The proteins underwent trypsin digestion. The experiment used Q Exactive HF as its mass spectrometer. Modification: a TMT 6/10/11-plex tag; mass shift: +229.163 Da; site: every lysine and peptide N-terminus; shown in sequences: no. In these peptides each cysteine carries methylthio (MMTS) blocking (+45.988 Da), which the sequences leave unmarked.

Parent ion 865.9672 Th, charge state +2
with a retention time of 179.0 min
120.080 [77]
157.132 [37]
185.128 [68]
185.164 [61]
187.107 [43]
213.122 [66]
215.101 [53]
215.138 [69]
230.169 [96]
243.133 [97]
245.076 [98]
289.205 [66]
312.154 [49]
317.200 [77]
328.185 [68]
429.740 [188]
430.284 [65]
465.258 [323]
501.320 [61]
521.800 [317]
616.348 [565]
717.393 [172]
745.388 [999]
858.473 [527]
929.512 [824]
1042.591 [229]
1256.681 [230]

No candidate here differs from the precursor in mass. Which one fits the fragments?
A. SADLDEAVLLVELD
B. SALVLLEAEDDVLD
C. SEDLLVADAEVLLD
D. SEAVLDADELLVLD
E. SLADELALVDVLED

Candidate E. Matched b and y ion counts: 3 for A, 2 for B, 1 for C, 2 for D and 9 for E.

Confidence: 0.99
Fragment matches: 157.132 = internal-LA-CO, 185.128 = internal-LA, 187.107 = internal-VD-CO, 215.101 = internal-VD, 215.138 = internal-EL-CO, 230.169 = tag ion, 243.133 = internal-EL, 245.076 = y2-H2O, 289.205 = a1, 317.200 = b1, 328.185 = internal-LVD, 430.284 = b2, 501.320 = b3, 616.348 = b4, 717.393 = a5, 745.388 = b5, 858.473 = b6, 929.512 = b7, 1042.591 = b8, 1256.681 = b10